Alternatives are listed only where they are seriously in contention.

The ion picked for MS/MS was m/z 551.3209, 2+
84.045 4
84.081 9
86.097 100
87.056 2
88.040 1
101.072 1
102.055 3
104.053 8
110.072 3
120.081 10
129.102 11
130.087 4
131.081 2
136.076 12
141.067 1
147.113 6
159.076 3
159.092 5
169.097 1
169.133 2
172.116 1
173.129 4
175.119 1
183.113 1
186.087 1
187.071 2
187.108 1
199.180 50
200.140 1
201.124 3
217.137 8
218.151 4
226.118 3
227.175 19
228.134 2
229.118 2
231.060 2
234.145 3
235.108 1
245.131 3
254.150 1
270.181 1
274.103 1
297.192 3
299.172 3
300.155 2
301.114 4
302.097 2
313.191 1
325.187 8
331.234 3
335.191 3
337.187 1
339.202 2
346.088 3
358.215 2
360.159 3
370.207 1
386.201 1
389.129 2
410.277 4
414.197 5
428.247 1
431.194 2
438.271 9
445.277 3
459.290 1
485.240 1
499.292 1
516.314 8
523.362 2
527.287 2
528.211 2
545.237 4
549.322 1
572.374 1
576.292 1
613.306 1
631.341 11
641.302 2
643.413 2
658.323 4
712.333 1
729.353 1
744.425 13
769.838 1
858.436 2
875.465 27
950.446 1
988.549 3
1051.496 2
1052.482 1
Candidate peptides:
1) IIMLDANLAK - confident
Elemental formula: C49H88N12O14S
Theoretical neutral mass: 1100.6264 Da
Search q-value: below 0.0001
From protein: ABC transporter permease (IGS65_003815, A0AAX1K4F8)
Protein positions: 161-170
Neutral mass: 1100.627 Da
Peak identities:
immonium L/I 86.097
a2 199.180
y8 875.465
b2 227.175
y7 744.425
y6 631.341
y1-H2O 129.102
immonium K-NH3 84.081
internal IM-CO 217.137
y5 516.314
immonium M 104.053
y1 147.113
internal LDAN 414.197
internal DAN 301.114
y2 218.151
y1-NH3 130.087
internal IM 245.131
y4 445.277
y3 331.234
y9 988.549
y2-NH3 201.124
internal DA-CO 159.076
internal MLD 360.159
internal ANL 299.172
internal DA 187.071
b3 358.215
immonium N 87.056
y8-NH3 858.436
internal MLDA 431.194
internal NL 228.134
internal LDA 300.155
internal LD 229.118
internal AN 186.087
y5-NH3 499.292
y2-H2O 200.140
immonium D 88.040
y4-NH3 428.247
internal ANLA 370.207

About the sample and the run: The sample was taken from Streptococcus mutans serotype C. Recorded for this sample: material: cytoplasmic membrane; medium: Terleckyj defined medium; genotype: srtA deletion. The enzyme used for digestion was trypsin. The peptides were measured on Q Exactive HF.